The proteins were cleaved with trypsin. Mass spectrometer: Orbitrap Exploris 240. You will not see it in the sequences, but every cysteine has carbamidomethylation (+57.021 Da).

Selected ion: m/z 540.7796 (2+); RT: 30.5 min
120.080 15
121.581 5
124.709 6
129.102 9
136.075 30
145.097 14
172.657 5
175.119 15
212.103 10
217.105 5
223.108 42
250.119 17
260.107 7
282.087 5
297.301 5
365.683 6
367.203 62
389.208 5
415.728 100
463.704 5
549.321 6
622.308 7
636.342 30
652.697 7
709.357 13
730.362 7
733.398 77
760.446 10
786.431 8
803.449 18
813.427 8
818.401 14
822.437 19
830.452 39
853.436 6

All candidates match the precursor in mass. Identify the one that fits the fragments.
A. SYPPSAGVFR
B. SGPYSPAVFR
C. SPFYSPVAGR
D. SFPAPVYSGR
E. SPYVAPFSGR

A

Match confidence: near certain, 99%
Peak annotations: 415.728 -> y8(2+), 733.398 -> y7, 367.203 -> y7(2+), 223.108 -> a2, 830.452 -> y8, 636.342 -> y6, 136.075 -> imm Y, 120.080 -> imm F, 175.119 -> y1, 813.427 -> y8-17, 549.321 -> y5